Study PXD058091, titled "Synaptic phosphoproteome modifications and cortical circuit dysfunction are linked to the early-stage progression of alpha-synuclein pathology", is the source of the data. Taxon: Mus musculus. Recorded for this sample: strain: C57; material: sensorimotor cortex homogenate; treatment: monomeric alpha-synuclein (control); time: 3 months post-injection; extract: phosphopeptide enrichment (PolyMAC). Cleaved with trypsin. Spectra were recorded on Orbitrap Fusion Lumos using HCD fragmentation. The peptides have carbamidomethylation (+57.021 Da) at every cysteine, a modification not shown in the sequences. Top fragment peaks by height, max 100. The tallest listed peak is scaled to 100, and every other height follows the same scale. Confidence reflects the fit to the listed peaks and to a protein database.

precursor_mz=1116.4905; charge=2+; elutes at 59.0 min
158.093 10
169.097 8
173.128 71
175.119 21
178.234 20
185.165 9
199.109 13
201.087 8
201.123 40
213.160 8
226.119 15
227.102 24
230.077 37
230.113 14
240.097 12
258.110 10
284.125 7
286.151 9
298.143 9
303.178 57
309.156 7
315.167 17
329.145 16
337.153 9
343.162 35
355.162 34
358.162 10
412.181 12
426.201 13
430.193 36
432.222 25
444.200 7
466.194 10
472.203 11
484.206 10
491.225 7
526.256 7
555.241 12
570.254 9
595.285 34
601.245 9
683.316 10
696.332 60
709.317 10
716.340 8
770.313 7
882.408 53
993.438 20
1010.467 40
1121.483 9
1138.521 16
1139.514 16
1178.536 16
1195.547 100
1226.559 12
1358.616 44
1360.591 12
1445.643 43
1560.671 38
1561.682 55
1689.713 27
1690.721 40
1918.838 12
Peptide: TVNDLEDSYGQQWTYEQR (90%)
Modifications: none
Formula: C96H138N26O36
Mass error: -4.6 ppm
Intensity explained: 75%
Cleavages seen: 16 of 17
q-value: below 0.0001
Organism: Mus musculus
Fragment matches:
- y1-NH3, 158.093
- a2, 173.128
- y1, 175.119
- b2, 201.123
- ND internal, 230.077
- EQ-CO internal, 230.113
- EQ-H2O internal, 240.097
- EQ internal, 258.110
- y2-NH3, 286.151
- b3-NH3, 298.143
- y2, 303.178
- b3, 315.167
- VND internal, 329.145
- NDL internal, 343.162
- DLE internal, 358.162
- b4-H2O, 412.181
- b4, 430.193
- y3, 432.222
- NDLE internal, 472.203
- b5-NH3, 526.256
- y4, 595.285
- y5, 696.332
- b7-NH3, 770.313
- y6, 882.408
- y7-NH3, 993.438
- y7, 1010.467
- y8, 1138.521
- y9, 1195.547
- y10, 1358.616
- y11, 1445.643
- y12, 1560.671
- y12 13C, 1561.682
- y13, 1689.713
- y13 13C, 1690.721